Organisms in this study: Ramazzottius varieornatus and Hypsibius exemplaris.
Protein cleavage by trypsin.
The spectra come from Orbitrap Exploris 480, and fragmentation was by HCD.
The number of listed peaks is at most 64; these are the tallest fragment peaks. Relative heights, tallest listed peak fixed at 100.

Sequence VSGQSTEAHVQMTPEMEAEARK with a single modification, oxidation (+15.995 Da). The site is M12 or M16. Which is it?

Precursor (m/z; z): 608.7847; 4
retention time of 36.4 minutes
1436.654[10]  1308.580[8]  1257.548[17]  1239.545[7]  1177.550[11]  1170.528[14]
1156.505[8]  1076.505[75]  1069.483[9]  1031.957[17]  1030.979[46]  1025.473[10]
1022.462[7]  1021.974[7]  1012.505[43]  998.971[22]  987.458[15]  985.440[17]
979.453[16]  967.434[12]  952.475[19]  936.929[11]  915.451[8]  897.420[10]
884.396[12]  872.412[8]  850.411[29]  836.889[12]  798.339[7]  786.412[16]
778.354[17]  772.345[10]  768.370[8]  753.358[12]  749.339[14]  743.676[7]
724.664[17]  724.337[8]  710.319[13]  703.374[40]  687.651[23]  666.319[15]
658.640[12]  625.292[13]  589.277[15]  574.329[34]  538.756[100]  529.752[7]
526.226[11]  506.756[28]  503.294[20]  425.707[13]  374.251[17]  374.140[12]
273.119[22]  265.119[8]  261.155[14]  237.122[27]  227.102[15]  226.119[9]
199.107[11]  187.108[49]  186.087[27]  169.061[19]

Looking at y9^2+ at 538.756, y7 at 850.411 and y9 at 1076.505, the match is with M16, not with M12. The site of modification is M16; the peptide is VSGQSTEAHVQMTPEM[Oxidation]EAEARK.

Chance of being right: 99%
Fragment matches: 186.09: int. GQ, 187.11: b2, 199.11: int. TP, 226.12: b3-H2O, 227.10: int. PE, 273.12: int. SGQ, 374.14: int. PEM[Oxidation], 374.25: y3, 425.71: y7^2+, 503.29: y4, 506.76: y9-CH4SO^2+, 529.75: y9-H2O^2+, 538.76: y9^2+, 574.33: y5, 589.28: y10^2+, 658.64: y17^3+, 687.65: y18^3+, 703.37: y6, 710.32: y12-NH3^2+, 749.34: y20^3+, 768.37: y13^2+, 778.35: y21^3+, 786.41: y7-CH4SO, 836.89: y14^2+, 850.41: y7, 872.41: y15^2+, 915.45: y8-CH4SO, 936.93: y16^2+, 979.45: y8, 987.46: y17^2+, 998.97: y18-CH4SO^2+, 1012.51: y9-CH4SO, 1021.97: y18-H2O^2+, 1022.46: y18-NH3^2+, 1030.98: y18^2+, 1076.51: y9, 1177.55: y10, 1308.58: y11, 1436.65: y12